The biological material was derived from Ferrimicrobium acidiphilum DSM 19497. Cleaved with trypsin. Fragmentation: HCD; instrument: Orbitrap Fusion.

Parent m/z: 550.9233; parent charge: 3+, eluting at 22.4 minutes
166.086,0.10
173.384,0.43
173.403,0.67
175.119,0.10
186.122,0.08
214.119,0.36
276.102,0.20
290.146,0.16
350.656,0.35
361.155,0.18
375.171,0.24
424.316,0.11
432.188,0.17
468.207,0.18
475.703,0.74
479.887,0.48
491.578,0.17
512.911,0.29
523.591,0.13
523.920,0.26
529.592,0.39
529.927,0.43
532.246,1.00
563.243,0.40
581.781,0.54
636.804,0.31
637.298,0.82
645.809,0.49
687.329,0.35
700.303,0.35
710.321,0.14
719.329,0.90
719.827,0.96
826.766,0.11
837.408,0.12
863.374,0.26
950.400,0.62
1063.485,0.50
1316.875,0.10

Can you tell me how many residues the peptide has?
It has 15 residues.

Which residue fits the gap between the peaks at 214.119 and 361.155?
With a residue mass of 147.035, methionine (M) with oxidation matches the gap of 147.036.

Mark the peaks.
175.119,y1 +R
290.146,y2 +D
563.243,y5 +SGE
700.303,y6 +H
350.656,y6++
863.374,y7 +Y
432.188,y7++
950.400,y8 +S
475.703,y8++
1063.485,y9 +I
532.246,y9++
581.781,y10++ +V
645.809,y11++ +Q
719.329,y12++ +M[+15.9949]
479.887,y12+++
512.911,y13+++ +V
214.119,b3 +GGV
361.155,b4 +M[+15.9949]
636.804,y11-H2O++
637.298,y11-NH3++
687.329,y12-CH4SO++
710.321,y12-H2O++
186.122,a3
529.592,parent-CH4SO+++
276.102,internal M[+15.9949]Q
375.171,internal VM[+15.9949]Q
529.927,parent-CH4SO+++ M+1
719.827,y12++ M+1

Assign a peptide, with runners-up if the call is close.
GGVM[+15.9949]QVISYHSGEDR [0.99]